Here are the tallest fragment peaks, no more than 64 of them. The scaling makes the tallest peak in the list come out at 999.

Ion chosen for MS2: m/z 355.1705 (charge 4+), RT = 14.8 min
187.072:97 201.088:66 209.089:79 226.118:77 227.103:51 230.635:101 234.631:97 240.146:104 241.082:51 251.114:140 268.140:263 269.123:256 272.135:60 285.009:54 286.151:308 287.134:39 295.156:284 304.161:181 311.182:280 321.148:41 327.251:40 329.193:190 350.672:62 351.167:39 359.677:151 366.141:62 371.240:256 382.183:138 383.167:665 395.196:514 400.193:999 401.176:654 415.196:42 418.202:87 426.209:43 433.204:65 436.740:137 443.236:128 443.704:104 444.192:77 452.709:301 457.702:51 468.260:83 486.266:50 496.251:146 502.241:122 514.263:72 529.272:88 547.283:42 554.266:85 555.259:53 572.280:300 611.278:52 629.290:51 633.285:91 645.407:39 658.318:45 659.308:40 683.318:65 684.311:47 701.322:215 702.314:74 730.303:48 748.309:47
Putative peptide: ERDIDAEERER
Estimated confidence: 0.90
Modifications: none; Precursor mass error: -4.5 ppm; Share of listed intensity explained: 56%; From protein: Cilia- and flagella-associated protein 53 (LMXM_23_1450, E9AWH7); Neutral mass: 1416.653 Da
Matched peaks: int. DA = 187.07 | int. AE = 201.09 | y3^2 = 230.64 | b2-18 = 268.14 | b2-17 = 269.12 | int. RD = 272.14 | b2 = 286.15 | y2-17 = 287.13 | y4^2 = 295.16 | y2 = 304.16 | y5-17^2 = 351.17 | y5^2 = 359.68 | b3-18 = 383.17 | y6^2 = 395.20 | b3 = 401.18 | int. EER = 415.20 | y3-17 = 443.24 | y7-18^2 = 443.70 | y7-17^2 = 444.19 | y7^2 = 452.71 | a4 = 486.27 | b4-18 = 496.25 | b4 = 514.26 | y4-17 = 572.28 | b5-18 = 611.28 | b5 = 629.29 | y5-17 = 701.32

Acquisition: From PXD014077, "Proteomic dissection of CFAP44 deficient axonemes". Material from Leishmania mexicana MHOM/GT/2001/U1103 was analysed. Conditions of this sample: strain: MHOM/GT/2001/U1103 Cas9 T7; material: flagellar skeletons (axonemes) of promastigotes; genotype: parental (Cas9 T7); extract: detergent- and salt-insoluble flagellar skeleton fraction. Protein cleavage by trypsin. Peptides were fragmented with HCD and the spectra were recorded on Q Exactive.